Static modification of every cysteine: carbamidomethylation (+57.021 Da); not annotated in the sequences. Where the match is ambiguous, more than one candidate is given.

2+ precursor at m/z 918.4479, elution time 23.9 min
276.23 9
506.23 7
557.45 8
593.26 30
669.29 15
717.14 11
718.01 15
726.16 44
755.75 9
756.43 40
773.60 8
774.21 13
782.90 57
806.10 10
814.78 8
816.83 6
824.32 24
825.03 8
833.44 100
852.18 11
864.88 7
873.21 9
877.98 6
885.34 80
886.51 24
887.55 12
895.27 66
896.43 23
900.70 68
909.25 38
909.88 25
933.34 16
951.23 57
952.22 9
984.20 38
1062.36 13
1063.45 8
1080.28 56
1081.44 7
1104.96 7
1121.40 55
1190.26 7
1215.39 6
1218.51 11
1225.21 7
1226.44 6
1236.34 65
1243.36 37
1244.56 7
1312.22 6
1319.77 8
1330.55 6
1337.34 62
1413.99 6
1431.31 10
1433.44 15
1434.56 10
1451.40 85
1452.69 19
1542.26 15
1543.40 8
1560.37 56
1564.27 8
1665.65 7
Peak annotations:
- y4, 506.23
- y5, 593.26
- y7, 885.34
- y8, 984.20
- y9, 1121.40
- y10, 1236.34
- y11, 1337.34
- y11²⁺, 669.29
- y12, 1451.40
- y12²⁺, 726.16
- y13²⁺, 782.90
- y14, 1665.65
- y14²⁺, 833.44
- b8, 852.18
- b9, 951.23
- b10, 1080.28
- b11, 1243.36
- b12, 1330.55
- b13, 1431.31
- b14, 1560.37
- y12-H2O, 1433.44
- y12-H2O²⁺, 717.14
- y13-H2O²⁺, 773.60
- b9-H2O, 933.34
- b10-H2O, 1062.36
- a11, 1215.39
- p-H2O²⁺, 909.25
- y7 M+1, 886.51
- b9 M+1, 952.22
- b10-H2O M+1, 1063.45
- b10 M+1, 1081.44
- y12-H2O M+1, 1434.56
ID: GITINTS(fo)HVEYSTETR (85%); another sequence or form (15%)
Modified residues: formylation on S7
Molecular formula: C77H122N22O30
Monoisotopic mass: 1834.8697 Da
Precursor mass error: +6.3 ppm
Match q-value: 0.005
Protein match: Elongation factor Tu (tuf, A0A2T5IP87)
Residues: 60-75
Taxon: Trichococcus patagoniensis
Precursor neutral mass: 1834.881 Da

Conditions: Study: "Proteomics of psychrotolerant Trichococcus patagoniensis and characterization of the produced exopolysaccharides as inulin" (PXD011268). The sample comes from Trichococcus patagoniensis. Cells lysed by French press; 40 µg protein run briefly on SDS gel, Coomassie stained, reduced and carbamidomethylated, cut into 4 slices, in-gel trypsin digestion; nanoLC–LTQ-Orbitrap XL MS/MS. Conditions of this sample: strain: DSM 18806T; material: cells; treatment: growth at 0 °C; extract: French press lysate, in-gel tryptic digest; fraction: gel slice c. The peptides come from proteins digested with trypsin. Fragmentation was carried out by CID. Fragment m/z values are accurate only to about 0.5.